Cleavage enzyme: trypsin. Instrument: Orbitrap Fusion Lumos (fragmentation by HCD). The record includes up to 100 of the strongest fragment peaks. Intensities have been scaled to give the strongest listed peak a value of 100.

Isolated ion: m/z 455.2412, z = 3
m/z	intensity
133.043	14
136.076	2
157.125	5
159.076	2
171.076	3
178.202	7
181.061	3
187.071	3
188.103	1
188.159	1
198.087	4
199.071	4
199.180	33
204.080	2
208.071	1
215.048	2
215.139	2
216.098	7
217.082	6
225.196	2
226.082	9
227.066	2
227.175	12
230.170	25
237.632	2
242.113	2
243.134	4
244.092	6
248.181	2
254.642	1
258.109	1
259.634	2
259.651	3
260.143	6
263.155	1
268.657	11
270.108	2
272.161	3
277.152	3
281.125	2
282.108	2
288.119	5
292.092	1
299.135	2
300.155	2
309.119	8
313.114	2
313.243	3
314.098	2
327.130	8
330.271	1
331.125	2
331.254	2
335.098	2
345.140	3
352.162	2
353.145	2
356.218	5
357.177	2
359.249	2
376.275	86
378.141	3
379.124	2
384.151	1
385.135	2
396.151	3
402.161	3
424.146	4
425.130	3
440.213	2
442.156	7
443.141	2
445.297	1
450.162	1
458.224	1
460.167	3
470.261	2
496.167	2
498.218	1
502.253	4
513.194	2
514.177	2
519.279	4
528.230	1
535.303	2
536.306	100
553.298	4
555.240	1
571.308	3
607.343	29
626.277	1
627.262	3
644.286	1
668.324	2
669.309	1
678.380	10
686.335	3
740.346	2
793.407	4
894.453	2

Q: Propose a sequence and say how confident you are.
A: LIENTDAAC[+57.0215]K[+229.1629], 99%

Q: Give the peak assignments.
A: 133.043 C(cam) immonium, 159.076 int(DA-CO), 187.071 int(DA), 188.103 int(NT-CO), 198.087 int(NT-H2O), 199.071 int(TD-H2O), 199.180 a2, 215.139 int(IE-CO), 216.098 int(NT), 217.082 int(TD), 226.082 int(EN-H2O), 227.175 b2, 230.170 intact tag, 243.134 int(IE), 244.092 int(EN), 258.109 int(DAA), 260.143 y2-NH3 2+, 268.657 y2 2+, 270.108 int(TDA-H2O), 288.119 int(TDA), 313.114 int(NTD-H2O), 327.130 int(ENT-H2O), 331.125 int(NTD), 345.140 int(ENT), 356.218 b3, 357.177 int(IEN), 359.249 y1-NH3, 376.275 y1, 402.161 int(NTDA), 458.224 int(IENT), 460.167 int(ENTD), 470.261 b4, 519.279 y2-NH3, 536.306 y2, 553.298 b5-H2O, 571.308 b5, 607.343 y3, 668.324 b6-H2O, 669.309 b6-NH3, 678.380 y4, 686.335 b6, 740.346 b7-NH3, 793.407 y5, 894.453 y6

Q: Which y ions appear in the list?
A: y1, y2, y3, y4, y5 and y6.

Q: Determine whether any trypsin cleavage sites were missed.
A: It has none.

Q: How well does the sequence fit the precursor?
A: Error +0.1 ppm vs. calculated m/z 455.2411.